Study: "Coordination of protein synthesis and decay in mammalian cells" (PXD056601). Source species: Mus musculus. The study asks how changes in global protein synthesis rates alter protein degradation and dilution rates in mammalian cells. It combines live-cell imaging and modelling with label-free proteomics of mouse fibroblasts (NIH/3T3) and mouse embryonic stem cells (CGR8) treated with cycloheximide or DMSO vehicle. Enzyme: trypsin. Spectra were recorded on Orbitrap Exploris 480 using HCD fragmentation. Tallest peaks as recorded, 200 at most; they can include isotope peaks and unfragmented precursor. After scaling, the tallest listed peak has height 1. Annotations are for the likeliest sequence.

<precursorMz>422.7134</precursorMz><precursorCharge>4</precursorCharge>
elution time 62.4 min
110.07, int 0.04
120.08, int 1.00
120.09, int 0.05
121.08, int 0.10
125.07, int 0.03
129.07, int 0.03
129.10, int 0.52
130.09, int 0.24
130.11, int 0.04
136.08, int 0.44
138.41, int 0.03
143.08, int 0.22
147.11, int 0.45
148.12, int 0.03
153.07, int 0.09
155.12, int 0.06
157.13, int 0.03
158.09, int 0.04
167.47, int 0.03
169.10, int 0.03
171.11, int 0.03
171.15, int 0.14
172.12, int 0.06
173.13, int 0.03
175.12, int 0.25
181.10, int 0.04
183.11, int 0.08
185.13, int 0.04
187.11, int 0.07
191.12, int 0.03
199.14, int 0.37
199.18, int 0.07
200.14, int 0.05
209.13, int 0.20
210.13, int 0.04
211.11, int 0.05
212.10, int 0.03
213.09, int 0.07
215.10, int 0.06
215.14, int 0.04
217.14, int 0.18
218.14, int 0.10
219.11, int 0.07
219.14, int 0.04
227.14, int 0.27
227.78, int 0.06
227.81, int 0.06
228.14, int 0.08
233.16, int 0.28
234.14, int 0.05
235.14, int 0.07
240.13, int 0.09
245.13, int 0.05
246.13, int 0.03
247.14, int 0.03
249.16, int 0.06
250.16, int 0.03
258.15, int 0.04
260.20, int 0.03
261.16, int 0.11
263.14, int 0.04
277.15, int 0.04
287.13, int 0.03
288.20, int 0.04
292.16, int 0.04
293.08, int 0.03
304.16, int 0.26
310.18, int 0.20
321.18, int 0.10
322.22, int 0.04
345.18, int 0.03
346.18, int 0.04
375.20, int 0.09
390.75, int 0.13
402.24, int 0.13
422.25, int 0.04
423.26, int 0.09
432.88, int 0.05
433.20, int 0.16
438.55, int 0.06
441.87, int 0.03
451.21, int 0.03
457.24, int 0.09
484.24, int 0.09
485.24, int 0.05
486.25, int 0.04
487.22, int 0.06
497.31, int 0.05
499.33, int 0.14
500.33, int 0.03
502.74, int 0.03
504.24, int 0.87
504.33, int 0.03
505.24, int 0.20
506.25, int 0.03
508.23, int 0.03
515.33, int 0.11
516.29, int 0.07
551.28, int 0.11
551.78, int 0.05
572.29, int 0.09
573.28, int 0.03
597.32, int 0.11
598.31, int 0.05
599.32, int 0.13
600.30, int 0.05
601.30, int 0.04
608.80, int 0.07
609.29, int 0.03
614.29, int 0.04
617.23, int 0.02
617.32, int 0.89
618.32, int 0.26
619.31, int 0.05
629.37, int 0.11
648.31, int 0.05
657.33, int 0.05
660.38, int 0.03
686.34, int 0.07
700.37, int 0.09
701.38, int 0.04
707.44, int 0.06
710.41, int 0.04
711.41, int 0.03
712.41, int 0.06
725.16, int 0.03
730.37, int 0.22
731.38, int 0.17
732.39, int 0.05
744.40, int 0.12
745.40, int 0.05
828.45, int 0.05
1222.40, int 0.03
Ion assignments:
120.08: immonium F
121.08: immonium F M+1
129.10: y1-H2O
130.09: y1-NH3
130.11: y1-H2O M+1
136.08: immonium Y
147.11: y1
148.12: y1 M+1
233.16: a2
261.16: b2
292.16: y2-H2O
310.18: y2
345.18: int SEK
375.20: b3
438.55: y11(3+)
457.24: y3
551.28: y9(2+)
551.78: y9(2+) M+1
608.80: y10(2+)
648.31: y11-H2O(2+)
657.33: y11(2+)
700.37: y5
828.45: y6
Proposed peptides:
- FLNPDGSEKKDFYK [0.99]
Molecular formula: C78H114N18O24
Intensity explained: 30%
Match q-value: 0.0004
From protein: Prostacyclin synthase (Ptgis, O35074)
Order not fixed by the main ion series: F1-L2, G6-E8, K10-D11